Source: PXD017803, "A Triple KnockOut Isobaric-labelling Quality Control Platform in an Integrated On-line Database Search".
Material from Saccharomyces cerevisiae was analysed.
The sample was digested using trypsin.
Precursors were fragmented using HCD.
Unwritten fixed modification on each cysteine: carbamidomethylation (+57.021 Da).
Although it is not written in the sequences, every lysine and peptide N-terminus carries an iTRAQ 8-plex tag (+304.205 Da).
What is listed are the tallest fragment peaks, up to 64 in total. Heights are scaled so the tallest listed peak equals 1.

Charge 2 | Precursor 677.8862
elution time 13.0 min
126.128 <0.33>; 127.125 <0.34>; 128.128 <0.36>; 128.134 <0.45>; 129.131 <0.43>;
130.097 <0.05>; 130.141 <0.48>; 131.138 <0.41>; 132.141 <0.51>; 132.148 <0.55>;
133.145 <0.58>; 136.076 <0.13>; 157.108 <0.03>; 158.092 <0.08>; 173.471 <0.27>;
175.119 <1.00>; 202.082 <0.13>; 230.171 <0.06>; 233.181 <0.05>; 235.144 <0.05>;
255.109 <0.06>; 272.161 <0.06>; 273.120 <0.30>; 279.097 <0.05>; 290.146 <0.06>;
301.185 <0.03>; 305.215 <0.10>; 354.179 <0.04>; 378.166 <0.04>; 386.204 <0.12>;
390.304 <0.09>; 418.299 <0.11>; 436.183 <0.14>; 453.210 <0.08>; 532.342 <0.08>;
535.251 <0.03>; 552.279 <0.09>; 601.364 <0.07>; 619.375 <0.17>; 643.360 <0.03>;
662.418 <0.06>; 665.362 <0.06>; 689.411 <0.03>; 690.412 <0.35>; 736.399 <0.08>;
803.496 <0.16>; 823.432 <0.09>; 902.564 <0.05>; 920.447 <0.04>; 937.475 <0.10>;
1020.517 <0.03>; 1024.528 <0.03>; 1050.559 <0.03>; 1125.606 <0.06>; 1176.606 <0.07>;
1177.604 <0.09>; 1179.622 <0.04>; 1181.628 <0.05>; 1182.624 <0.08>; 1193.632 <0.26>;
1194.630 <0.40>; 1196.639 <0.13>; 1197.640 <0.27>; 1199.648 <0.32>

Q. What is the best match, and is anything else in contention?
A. LNSAIVYDR (secure, 99%)

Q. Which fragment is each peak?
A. 136.076 (imm. Y), 157.108 (y1-H2O), 158.092 (y1-NH3), 175.119 (y1), 272.161 (int SAI), 273.120 (y2-NH3), 290.146 (y2), 305.215 (cleaved tag), 378.166 (int VYD), 386.204 (int NSAI), 390.304 (a1), 418.299 (b1), 436.183 (y3-NH3), 453.210 (y3), 532.342 (b2), 535.251 (y4-NH3), 552.279 (y4), 601.364 (b3-H2O), 619.375 (b3), 662.418 (a4), 665.362 (y5), 690.412 (b4), 736.399 (y6), 803.496 (b5), 823.432 (y7), 902.564 (b6), 920.447 (y8-NH3), 937.475 (y8)

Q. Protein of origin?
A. Ribonucleoside-diphosphate reductase large chain 1 (RNR1, P21524), residues 131 to 139 (not unique: other genes encoding it, 1).

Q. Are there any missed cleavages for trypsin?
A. No missed cleavages.